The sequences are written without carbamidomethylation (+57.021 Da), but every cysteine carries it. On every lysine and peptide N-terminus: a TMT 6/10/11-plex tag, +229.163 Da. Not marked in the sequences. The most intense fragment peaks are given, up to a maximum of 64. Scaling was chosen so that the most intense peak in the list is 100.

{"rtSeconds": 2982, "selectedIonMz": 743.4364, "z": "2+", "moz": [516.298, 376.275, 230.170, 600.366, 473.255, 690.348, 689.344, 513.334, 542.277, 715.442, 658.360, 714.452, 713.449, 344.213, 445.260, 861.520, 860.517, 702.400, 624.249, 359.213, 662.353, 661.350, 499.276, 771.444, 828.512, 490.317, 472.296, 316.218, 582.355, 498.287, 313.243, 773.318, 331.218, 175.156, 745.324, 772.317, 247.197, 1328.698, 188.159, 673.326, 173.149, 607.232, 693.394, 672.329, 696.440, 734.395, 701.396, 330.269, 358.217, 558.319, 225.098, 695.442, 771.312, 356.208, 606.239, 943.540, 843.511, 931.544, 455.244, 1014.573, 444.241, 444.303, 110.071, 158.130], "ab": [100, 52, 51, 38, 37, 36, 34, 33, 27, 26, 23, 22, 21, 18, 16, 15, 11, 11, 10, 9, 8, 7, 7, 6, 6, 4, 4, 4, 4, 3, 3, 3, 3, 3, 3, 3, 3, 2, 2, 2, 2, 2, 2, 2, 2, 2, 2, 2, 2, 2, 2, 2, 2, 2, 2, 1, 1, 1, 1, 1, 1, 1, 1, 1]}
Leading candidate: ELADLPQNK
Match probability: 99%
Monoisotopic mass: 1484.8604 Da
Error: -1.5 ppm
Bond coverage: 7 of 8
Neutral mass: 1484.858 Da
Labelled peaks:
- 230.170: intact tag
- 331.218: a1
- 358.217: y4++
- 359.213: b1
- 376.275: y1
- 444.303: a2
- 472.296: b2
- 490.317: y2
- 499.276: y7-NH3++
- 600.366: y3-H2O
- 658.360: b4
- 771.444: b5
- 828.512: y5
- 943.540: y6
- 1014.573: y7

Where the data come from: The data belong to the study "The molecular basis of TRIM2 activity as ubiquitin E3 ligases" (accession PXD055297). The study's record names Homo sapiens and Mus musculus. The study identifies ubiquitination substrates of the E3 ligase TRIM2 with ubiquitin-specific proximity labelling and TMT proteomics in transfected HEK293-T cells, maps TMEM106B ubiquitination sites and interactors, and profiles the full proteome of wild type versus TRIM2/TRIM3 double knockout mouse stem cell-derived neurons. Lysis, reduction/alkylation, SP3 trypsin digestion, TMT isobaric labelling, pooling, offline high pH reversed-phase fractionation; nanoLC C18 with DDA on Orbitrap Fusion Lumos, positive mode. Enzyme used for proteolysis: trypsin. Ion dissociation was performed by HCD.